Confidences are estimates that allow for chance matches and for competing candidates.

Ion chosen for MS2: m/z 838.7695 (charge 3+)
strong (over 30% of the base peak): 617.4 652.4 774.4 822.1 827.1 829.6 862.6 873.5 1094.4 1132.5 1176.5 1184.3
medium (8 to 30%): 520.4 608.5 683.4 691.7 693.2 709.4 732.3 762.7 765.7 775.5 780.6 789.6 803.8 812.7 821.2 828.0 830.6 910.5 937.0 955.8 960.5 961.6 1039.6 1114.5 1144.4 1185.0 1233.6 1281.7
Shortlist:
* VNLDKLNIELETN[+0.9840]GSVNAEEAIK (0.85)
* something else (0.15)
Chemical formula: C107H180N28O41
Calculated monoisotopic mass: 2513.2861 Da
Intensity explained: 42%
Neutral mass: 2513.287 Da
Residues the ladder does not order: V1-L3, D4-L6, N7-I8, L10-E11, N13-G14, N17-I22
Peak identities: 520.4 b9(2+) | 608.5 y12-H2O(2+) | 617.4 y12(2+) | 683.4 b6 | 691.7 y19(3+) or b12(2+) | 774.4 y7 | 775.5 y7 iso1 | 873.5 y8 | 910.5 b8 | 960.5 y9 | 1039.6 b9 | 1094.4 y20(2+) | 1114.5 y11-H2O | 1132.5 y11 | 1184.3 b22(2+) | 1233.6 y12 | 1281.7 b11

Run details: Species in the dataset: Bathymodiolus thermophilus and Bathymodiolus azoricus. Experimental condition: material: gill tissue. Cleavage enzyme: trypsin. Fragment m/z values are accurate only to about 0.5.